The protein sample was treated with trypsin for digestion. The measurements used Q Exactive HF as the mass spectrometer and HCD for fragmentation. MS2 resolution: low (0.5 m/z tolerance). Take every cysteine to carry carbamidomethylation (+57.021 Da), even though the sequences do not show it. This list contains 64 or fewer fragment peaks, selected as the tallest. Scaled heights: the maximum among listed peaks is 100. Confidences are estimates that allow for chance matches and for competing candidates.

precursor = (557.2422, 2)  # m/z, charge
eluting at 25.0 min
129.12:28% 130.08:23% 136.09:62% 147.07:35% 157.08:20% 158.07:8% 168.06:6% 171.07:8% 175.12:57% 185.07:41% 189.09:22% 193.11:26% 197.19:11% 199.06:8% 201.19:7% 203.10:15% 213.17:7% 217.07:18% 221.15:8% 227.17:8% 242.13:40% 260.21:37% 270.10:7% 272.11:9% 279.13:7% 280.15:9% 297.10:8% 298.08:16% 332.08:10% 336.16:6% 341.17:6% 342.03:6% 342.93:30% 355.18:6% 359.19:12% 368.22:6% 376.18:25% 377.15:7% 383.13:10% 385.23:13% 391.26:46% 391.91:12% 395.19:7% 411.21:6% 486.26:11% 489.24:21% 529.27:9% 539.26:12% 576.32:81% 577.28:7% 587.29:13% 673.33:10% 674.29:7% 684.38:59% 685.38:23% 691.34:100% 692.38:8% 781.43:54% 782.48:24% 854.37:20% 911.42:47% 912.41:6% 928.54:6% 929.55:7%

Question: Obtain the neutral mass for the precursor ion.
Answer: It is 1112.470 Da, since (m/z − 1.00728) × 2 gives that value.

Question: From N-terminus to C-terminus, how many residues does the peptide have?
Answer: Length: 10 residues.

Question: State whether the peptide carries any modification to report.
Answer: No reportable modification.

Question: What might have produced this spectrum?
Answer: DSGYDSLSNR
Match probability: 99%

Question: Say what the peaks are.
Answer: immonium Y 136.09; y1-18 157.08; y1 or a2 175.12; b2-18 185.07; b2 203.10; b3-18 242.13; b3 260.21; y2-17 272.11; y3-17 359.19; y3 376.18; y3 iso1 377.15; a4 395.19; y4 489.24; y5 576.32; y5 iso1 577.28; y6-18 673.33; y6 691.34; y6 iso1 692.38; y7 854.37; y8 911.42; y8 iso1 912.41

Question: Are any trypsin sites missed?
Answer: No missed sites.

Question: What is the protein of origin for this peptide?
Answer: Ras and Rab interactor 2 (RIN2, Q8WYP3), residues 74 to 83.